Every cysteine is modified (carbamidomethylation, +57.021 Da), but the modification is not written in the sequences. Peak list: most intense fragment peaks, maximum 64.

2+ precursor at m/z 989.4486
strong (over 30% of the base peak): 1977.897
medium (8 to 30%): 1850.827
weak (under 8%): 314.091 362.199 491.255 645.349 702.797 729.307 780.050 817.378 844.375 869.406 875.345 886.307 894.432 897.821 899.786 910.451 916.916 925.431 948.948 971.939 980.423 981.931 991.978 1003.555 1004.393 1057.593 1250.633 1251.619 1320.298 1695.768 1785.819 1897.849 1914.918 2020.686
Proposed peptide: GAPGPSTCM[Oxidation]KENQLESQK
How sure: probable
PTMs: oxidation on M9 | Chemical formula: C79H132N24O31S2 | Error: -5.3 ppm | Share of listed intensity explained: 10% | Bond coverage: 6 of 17 | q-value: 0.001 | Protein's organism: Mus musculus | Observed mass: 1976.883 Da | Order taken from the database: G1-A2, P3-G4, P5-C8, K10-L14, S16-K18
Identified fragments:
y3: 362.199
y4: 491.255
b9: 875.345
y16-NH3(2+): 916.916
y16(2+): 925.431
y10: 1250.633
y14: 1695.768

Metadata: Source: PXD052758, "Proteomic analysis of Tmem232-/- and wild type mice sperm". The sample material stems from Mus musculus. Sample conditions: material: sperm from caudal epididymis; time: 8 weeks old; multiplexed genotypes: Tmem232 knockout and wild type. The peptides come from proteins digested with trypsin. MS instrument: timsTOF Pro. The peak lists were processed by MaxQuant, which moves fragments of known charge to their 1+ m/z.